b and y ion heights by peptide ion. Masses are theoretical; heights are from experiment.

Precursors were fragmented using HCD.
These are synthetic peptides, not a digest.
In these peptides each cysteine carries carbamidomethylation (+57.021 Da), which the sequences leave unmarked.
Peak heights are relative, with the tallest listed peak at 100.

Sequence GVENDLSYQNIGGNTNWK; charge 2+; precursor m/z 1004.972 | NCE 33
(147.113,4) "y1"
(157.097,13) "b2"
(286.140,9) "b3"
(333.192,21) "y2"
(400.183,4) "b4"
(447.235,13) "y3"
(515.210,13) "b5"
(548.283,17) "y4"
(628.294,9) "b6"
(662.326,11) "y5"
(715.326,4) "b7"
(719.347,17) "y6"
(776.369,100) "y7"
(889.453,28) "y8"
(1003.496,36) "y9"
(1131.554,19) "y10"
(1294.617,26) "y11"
(1381.650,34) "y12"
(1494.734,2) "y13"
(1609.760,4) "y14"

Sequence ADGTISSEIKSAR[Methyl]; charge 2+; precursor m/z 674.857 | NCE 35
(187.071,10) "b2"
(189.135,17) "y1"
(244.093,10) "b3"
(260.172,1) "y2"
(345.140,18) "b4"
(347.204,13) "y3"
(402.732,2) "y7(2+)"
(446.248,16) "y8(2+)"
(475.299,17) "y4"
(502.790,8) "y9(2+)"
(553.314,2) "y10(2+)"
(581.825,8) "y11(2+)"
(588.383,17) "y5"
(639.338,2) "y12(2+)"
(717.425,10) "y6"
(804.457,33) "y7"
(891.489,100) "y8"
(1004.573,28) "y9"
(1162.643,3) "y11"

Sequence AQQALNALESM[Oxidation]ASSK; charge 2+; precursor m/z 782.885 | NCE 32
(147.113,13) "y1"
(200.103,100) "b2"
(234.145,15) "y2"
(321.177,21) "y3"
(328.162,76) "b3"
(392.214,19) "y4"
(399.199,66) "b4"
(512.283,24) "b5"
(539.249,18) "y5"
(626.281,50) "y6"
(683.338,4) "y13(2+)"
(697.363,15) "b7"
(755.324,64) "y7"
(810.447,4) "b8"
(868.408,69) "y8"
(939.445,54) "y9"
(1053.488,100) "y10"
(1166.572,55) "y11"
(1237.609,45) "y12"
(1365.668,29) "y13"

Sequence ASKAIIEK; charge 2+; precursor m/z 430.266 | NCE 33
(147.113,64) "y1"
(159.076,15) "b2"
(276.155,40) "y2"
(287.171,11) "b3"
(351.231,21) "y6(2+)"
(358.208,26) "b4"
(389.239,40) "y3"
(394.747,43) "y7(2+)"
(471.293,25) "b5"
(502.324,26) "y4"
(573.361,100) "y5"
(584.377,9) "b6"
(701.456,27) "y6"
(713.419,3) "b7"
(788.488,15) "y7"

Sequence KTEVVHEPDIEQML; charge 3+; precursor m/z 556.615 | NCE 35
(132.102,100) "y1"
(230.150,6) "b2"
(263.142,37) "y2"
(347.698,6) "b6(2+)"
(359.193,4) "b3"
(391.201,2) "y3"
(412.219,14) "b7(2+)"
(458.261,6) "b4"
(460.745,2) "b8(2+)"
(518.259,100) "b9(2+)"
(557.329,27) "b5"
(574.801,57) "b10(2+)"
(633.328,3) "y5"
(639.322,67) "b11(2+)"
(655.326,11) "y11(2+)"
(694.388,17) "b6"
(703.352,32) "b12(2+)"
(768.872,3) "b13(2+)"
(823.431,36) "b7"
(1035.510,9) "b9"
(1148.595,7) "b10"
(1277.637,12) "b11"

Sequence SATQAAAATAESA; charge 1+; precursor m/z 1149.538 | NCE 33
(159.076,19) "b2"
(177.087,9) "y2"
(260.124,24) "b3"
(306.130,7) "y3"
(388.183,24) "b4"
(459.220,92) "b5"
(478.214,4) "y5"
(530.257,85) "b6"
(601.294,100) "b7"
(672.331,38) "b8"
(773.379,14) "b9"

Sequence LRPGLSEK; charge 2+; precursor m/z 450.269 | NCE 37
(147.113,100) "y1"
(269.179,3) "b5(2+)"
(270.192,67) "b2"
(276.155,11) "y2"
(312.695,8) "b6(2+)"
(315.676,5) "y6(2+)"
(363.187,23) "y3"
(393.727,3) "y7(2+)"
(424.267,23) "b4"
(476.271,3) "y4"
(533.293,7) "y5"
(537.351,49) "b5"
(624.383,57) "b6"
(630.346,38) "y6"
(753.425,52) "b7"
(786.447,3) "y7"